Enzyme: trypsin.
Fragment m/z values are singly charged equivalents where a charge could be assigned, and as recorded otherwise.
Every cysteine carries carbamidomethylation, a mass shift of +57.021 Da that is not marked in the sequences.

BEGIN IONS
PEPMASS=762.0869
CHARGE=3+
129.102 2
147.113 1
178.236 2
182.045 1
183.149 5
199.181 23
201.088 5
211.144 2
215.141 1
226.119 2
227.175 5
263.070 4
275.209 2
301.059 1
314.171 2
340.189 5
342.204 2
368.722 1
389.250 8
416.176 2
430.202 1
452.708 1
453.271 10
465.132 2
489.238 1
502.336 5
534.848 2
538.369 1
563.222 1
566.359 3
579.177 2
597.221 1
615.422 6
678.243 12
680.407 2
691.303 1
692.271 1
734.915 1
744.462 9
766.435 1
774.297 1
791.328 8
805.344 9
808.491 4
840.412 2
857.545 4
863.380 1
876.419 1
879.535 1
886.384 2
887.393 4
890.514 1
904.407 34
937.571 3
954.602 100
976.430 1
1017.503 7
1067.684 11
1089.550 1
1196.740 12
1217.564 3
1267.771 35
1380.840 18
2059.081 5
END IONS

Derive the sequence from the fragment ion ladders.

The precursor at m/z 762.0869 with charge 3+ has a neutral mass of 2283.239 Da.

For the y series, read from the C-terminus and start from water plus a proton (19.018):
y1 147.113: +128.095 = K
y2 275.209: +128.096 = K
y3 389.250: +114.041 = N
y4 502.336: +113.086 = L/I
y5 615.422: +113.086 = L/I
y6 744.462: +129.040 = E
y7 857.545: +113.083 = L/I
y8 954.602: +97.057 = P
y9 1067.684: +113.082 = L/I
y10 1196.740: +129.056 = E
y11 1267.771: +71.031 = A
y12 1380.840: +113.069 = L/I
Beyond the last y ion, up to the whole peptide (MH+): 903.41 = residues left unassigned

b ladder as read from the N-terminus, with a proton (1.007) as the base:
b2 227.175: +226.168 = maybe L/I + L/I
b3 342.204: +115.029 = D
b4 489.238: +147.034 = M(+15.99)
b6 691.303: +202.065 = perhaps A + M, or D + S (order unknown)
b7 805.344: +114.041 = N
b8 904.407: +99.063 = V
b9 1017.503: +113.096 = L/I
b11 1217.564: +200.061 = perhaps A + E (order unknown)

These steps get as far as [226.168]DM(+15.99)[202.065]NVLAELPLELLNKK, leaving the gaps open. L stands for leucine or isoleucine, which have the same mass.

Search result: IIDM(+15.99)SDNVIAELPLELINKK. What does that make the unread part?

The gap of 226.168 is II, calculated 226.168.
The gap of 202.065 is SD, calculated 202.059.
Its calculated mass is 2283.240 Da, and the precursor gives 2283.239.

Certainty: 0.99
Fragment annotation: 129.102 is y1-H2O | 147.113 is y1 | 183.149 is internal LP-CO | 199.181 is a2 | 201.088 is internal AE | 211.144 is internal LP | 227.175 is b2 | 263.070 is internal DM(+15.99) | 275.209 is y2 | 314.171 is internal IAE | 340.189 is internal ELP | 342.204 is b3 | 389.250 is y3 | 416.176 is internal SDNV | 453.271 is internal ELPL | 465.132 is internal DM(+15.99)SD | 489.238 is b4 | 502.336 is y4 | 566.359 is internal PLELI | 615.422 is y5 | 691.303 is b6 | 744.462 is y6 | 805.344 is b7 | 840.412 is b8-CH4SO | 857.545 is y7 | 876.419 is a8 | 886.384 is b8-H2O | 887.393 is b8-NH3 | 904.407 is b8 | 937.571 is y8-NH3 | 954.602 is y8 | 1017.503 is b9 | 1067.684 is y9 | 1196.740 is y10 | 1217.564 is b11 | 1267.771 is y11 | 1380.840 is y12